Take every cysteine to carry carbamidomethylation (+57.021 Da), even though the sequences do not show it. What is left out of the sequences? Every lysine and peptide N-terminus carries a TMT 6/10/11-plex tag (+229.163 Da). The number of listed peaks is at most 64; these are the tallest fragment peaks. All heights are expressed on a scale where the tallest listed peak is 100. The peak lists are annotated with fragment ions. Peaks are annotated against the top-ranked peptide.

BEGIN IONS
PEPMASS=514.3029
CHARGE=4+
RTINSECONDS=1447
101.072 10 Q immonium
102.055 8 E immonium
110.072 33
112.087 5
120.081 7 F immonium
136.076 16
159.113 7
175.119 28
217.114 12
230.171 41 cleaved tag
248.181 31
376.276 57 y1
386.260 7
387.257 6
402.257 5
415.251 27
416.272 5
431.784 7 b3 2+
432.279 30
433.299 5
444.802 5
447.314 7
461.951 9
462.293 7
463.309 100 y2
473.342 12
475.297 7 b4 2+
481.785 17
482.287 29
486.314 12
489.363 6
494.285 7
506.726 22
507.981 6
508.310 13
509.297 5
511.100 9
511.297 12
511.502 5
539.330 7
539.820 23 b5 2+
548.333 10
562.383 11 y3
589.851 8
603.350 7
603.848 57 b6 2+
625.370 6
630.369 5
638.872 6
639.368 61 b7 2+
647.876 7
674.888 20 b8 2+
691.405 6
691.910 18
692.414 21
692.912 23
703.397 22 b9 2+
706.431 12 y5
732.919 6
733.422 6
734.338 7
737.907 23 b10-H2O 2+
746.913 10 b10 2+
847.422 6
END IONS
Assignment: KFQSEQAAGSVSK, probability 0.99
PTMs: only the fixed ones
Calculated monoisotopic mass: 2053.1776 Da
Intensity explained: 46%
Cleavages seen: 10 of 12
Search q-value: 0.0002
Protein match: Mitochondrial fission 1 protein (Fis1, P84817)
Location: 20-32
Organism: Rattus norvegicus
Neutral mass: 2053.182 Da
Order not fixed by the main ion series: K1-Q3

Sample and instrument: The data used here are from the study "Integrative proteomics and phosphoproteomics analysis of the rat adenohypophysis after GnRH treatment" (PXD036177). Biological source: Rattus norvegicus. Proteins were cut into peptides with trypsin. The mass spectrometer used was Q Exactive HF, with HCD as the fragmentation method.